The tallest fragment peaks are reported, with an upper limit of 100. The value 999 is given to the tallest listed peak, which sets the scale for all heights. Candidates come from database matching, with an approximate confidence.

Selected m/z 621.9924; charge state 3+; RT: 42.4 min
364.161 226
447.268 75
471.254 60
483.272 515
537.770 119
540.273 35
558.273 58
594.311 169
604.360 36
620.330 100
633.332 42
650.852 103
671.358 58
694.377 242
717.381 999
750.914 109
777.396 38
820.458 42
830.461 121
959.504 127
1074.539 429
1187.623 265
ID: SEFLSLLDEIPHPPNR (secure)
PTMs: none
Molecular formula: C84H130N22O26
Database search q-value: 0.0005
Protein: Pentatricopeptide repeat-containing protein At5g46580, chloroplastic (At5g46580, Q9LS25)
Location: 138-153
Protein's organism: Arabidopsis thaliana
Fragment annotation: y8-18^2 (471.254); y4 (483.272); y9^2 (537.770); y10^2 (594.311); y5 (620.330); y11^2 (650.852); y12^2 (694.377); y6 (717.381); y13^2 (750.914); y7 (830.461); y8 (959.504); y9 (1074.539); y10 (1187.623)

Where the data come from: The sample was sourced from Arabidopsis thaliana. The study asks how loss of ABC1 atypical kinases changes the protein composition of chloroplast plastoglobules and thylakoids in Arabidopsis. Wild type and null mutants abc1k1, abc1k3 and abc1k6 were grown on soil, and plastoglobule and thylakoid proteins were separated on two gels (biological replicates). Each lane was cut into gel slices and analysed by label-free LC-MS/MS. Conditions of this sample: strain: Col-0; time: 2.5 weeks growth; medium: soil, 16 hour photoperiod. For digestion, trypsin was used. Measured on Q Exactive.